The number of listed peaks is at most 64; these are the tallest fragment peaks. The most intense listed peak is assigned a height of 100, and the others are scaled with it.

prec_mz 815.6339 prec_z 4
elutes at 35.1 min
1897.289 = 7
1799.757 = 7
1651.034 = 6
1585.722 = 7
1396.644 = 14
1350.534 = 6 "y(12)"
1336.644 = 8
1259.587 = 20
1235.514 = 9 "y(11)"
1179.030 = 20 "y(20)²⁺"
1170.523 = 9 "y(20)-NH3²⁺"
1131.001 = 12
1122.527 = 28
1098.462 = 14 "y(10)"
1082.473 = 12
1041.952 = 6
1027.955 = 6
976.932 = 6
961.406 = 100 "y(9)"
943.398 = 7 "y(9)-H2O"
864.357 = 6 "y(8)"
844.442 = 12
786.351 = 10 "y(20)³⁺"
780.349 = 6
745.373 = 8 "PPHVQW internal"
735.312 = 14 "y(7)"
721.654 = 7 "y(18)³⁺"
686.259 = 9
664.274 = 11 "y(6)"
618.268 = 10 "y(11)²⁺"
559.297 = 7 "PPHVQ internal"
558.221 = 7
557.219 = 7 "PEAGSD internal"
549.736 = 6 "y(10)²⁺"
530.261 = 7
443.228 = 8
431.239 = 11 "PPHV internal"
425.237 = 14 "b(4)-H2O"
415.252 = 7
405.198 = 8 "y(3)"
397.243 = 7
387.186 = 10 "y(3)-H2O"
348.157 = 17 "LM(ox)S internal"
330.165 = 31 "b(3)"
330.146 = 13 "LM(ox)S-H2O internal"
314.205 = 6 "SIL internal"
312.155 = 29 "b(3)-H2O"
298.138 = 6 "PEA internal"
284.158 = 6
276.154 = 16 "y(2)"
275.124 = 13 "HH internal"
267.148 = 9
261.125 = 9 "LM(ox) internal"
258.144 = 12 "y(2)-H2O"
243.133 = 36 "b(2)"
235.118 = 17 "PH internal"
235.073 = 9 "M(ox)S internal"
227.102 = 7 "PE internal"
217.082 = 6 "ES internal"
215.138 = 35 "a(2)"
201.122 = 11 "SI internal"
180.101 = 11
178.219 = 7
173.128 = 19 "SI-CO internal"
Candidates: {"IESILM(ox)SLPPHVQWVYDHHPEAGSDEEK": "90%"}
Formula: C145H215N37O47S
Mass error: -7.0 ppm
Bonds covered: 13 of 27
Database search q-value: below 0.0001
Measured neutral mass: 3258.506 Da

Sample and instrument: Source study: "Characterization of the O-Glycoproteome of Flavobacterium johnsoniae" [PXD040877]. Derived from Flavobacterium johnsoniae UW101. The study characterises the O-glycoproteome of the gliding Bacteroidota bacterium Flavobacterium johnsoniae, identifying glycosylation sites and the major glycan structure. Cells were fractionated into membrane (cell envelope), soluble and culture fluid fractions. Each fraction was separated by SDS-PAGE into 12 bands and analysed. Experimental condition: strain: UW101; material: soluble fraction; extract: SDS-PAGE gel bands, trypsin digest. Digestion enzyme: trypsin. Analysis was carried out on Orbitrap Fusion Lumos.